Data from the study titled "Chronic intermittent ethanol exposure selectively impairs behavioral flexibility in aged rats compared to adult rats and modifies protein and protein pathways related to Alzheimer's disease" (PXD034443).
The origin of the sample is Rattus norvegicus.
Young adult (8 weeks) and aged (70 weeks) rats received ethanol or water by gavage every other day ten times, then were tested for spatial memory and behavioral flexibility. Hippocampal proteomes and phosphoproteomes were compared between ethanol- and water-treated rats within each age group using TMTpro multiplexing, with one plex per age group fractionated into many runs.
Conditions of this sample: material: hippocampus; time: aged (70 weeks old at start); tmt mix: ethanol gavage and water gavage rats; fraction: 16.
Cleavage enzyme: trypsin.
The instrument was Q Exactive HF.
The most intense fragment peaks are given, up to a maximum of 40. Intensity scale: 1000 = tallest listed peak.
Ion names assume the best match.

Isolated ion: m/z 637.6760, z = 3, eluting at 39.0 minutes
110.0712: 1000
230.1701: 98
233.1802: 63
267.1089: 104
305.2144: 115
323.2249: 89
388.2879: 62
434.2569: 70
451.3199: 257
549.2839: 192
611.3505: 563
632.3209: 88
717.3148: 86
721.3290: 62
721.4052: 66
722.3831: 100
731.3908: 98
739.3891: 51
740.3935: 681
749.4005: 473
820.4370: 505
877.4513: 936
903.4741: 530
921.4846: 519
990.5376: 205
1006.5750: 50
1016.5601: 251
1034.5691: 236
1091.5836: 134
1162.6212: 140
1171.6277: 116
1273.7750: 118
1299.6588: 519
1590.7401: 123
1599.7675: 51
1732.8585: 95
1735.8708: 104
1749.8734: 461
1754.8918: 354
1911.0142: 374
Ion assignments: 110.0712 -> Imm-H, 877.4513 -> y4, 740.3935 -> y3, 611.3505 -> y2, 903.4741 -> b6-H2O, 921.4846 -> b6, 820.4370 -> b5, 749.4005 -> b4, 1911.0142 -> precursor, 451.3199 -> y1, 1016.5601 -> b7-H2O, 1034.5691 -> b7, 990.5376 -> y5, 549.2839 -> b2, 1162.6212 -> y7, 1091.5836 -> y6, 1171.6277 -> b8, 305.2144 -> intact tag, 267.1089 -> int HE, 722.3831 -> y3-H2O, 731.3908 -> b4-H2O, 632.3209 -> b3-H2O, 434.2569 -> b1, 721.4052 -> a4, 739.3891 -> y10++, 1006.5750 -> a7
Top candidate: (tmtpro)-EDTVATLHEC(cam)K(tmtpro) - 0.99
Elemental formula: C69[13C]14H137N17[15N]4O27S; Theoretical neutral mass: 1910.0065 Da; Mass error: -0.2 ppm; Share of listed intensity explained: 77%; Cleavages seen: 9 of 10; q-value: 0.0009; Source protein: 2',3'-cyclic-nucleotide 3'-phosphodiesterase (Cnp, P13233); Residues: 40-50; Protein's organism: Rattus norvegicus; Neutral mass: 1910.006 Da; Cleavage: one end was not made by the enzyme; Order not fixed by the main ion series: T3-V4